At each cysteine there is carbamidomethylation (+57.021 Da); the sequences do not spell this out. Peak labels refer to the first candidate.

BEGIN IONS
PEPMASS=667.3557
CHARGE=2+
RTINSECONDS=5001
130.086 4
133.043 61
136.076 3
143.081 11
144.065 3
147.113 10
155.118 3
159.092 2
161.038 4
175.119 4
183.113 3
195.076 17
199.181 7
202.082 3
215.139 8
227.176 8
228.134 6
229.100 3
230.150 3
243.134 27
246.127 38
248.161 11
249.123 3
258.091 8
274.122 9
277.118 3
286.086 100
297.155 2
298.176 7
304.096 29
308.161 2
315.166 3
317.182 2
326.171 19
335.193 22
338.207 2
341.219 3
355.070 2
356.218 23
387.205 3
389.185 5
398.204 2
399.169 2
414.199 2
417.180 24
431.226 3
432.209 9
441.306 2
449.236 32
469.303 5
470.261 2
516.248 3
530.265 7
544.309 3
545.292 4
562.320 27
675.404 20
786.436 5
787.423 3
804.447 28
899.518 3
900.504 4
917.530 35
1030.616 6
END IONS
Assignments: 147.113: y1 +K, 248.161: y2 +T, 335.193: y3 +S, 449.236: y4 +N, 562.320: y5 +L, 675.404: y6 +I, 338.207: y6^2, 804.447: y7 +E, 917.530: y8 +L, 1030.616: y9 +I, 144.065: b1 +[Acetyl]-T, 304.096: b2 +C, 417.180: b3 +I, 530.265: b4 +L, 130.086: y1-NH3, 230.150: y2-H2O, 317.182: y3-H2O, 431.226: y4-H2O, 432.209: y4-NH3, 544.309: y5-H2O, 545.292: y5-NH3, 786.436: y7-H2O, 787.423: y7-NH3, 899.518: y8-H2O, 900.504: y8-NH3, 286.086: b2-H2O, 399.169: b3-H2O, 389.185: a3, 199.181: int IL-CO, 202.082: int NS, 215.139: int LE-CO, 227.176: int IL, 228.134: int LN, 243.134: int LE, 246.127: int CI-CO, 274.122: int CI, 297.155: int LNS-H2O, 315.166: int LNS, 341.219: int ILN, 356.218: int ILE, 387.205: int CIL, 469.303: int ILEI, 470.261: int EILN, 516.248: int CILE, 133.043: C(cam) immonium
Top candidate: [Acetyl]-TCILEILNSTK
Confidence: 0.99
Mods: acetylation on the N-terminus
Formula: C57H100N14O20S
Precursor error: +0.7 ppm
Cleavages seen: 10 of 10
Species: Homo sapiens
Neutral mass: 1332.697 Da
Stretches of unproven order: none

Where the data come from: Species sampled: Homo sapiens. Sample details: clinical group: histologically normal; time: fetal; material: heart; extract: SDS-PAGE gel protein fractionation; method: gel fractionation, LTQ Orbitrap Velos; fraction: 03. The protease here was trypsin. Fragmentation by HCD.